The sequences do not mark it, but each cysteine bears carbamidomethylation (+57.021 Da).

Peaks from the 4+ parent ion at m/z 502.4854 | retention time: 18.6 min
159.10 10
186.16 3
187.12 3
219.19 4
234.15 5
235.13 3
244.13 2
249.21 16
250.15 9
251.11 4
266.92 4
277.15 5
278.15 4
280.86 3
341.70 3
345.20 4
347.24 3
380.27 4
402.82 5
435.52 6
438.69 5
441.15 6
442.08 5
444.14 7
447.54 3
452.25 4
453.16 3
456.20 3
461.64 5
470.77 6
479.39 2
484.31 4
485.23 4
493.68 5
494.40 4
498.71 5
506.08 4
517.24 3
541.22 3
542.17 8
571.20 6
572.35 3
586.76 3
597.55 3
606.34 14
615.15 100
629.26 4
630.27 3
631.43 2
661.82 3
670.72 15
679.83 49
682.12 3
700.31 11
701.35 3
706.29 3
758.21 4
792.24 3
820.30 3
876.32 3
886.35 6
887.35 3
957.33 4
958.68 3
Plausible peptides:
* IEHPTAGNTEAWEDTHAK | 0.99
Modifications: none; Calculated mass: 2005.9130 Da; Error: -0.2 ppm; Share of listed intensity explained: 48%; Cleavages seen: 7 of 17; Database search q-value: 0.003; Protein match: Neurofibromin (NF1, P21359); Protein positions: 766-783; Species: Homo sapiens; Precursor neutral mass: 2005.912 Da
Fragment annotation: 456.20 y4; 571.20 y5 +D; 700.31 y6 +E; 957.33 y8 +AW; 679.83 y12^2+; 380.27 b3 +IEH; 820.30 b8; 670.72 y12-H2O^2+; 615.15 b17-H2O^3+; 159.10 imm. W; 572.35 y5 isotope; 701.35 y6 isotope

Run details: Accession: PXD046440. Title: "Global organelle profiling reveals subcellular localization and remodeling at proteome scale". The study's record names Homo sapiens and Human coronavirus OC43. Recorded for this sample: strain: HEK293; material: cells. The enzyme used for digestion was trypsin. Precursors were fragmented using HCD; instrument: Orbitrap Fusion Lumos. Fragment tolerance: 0.5 m/z.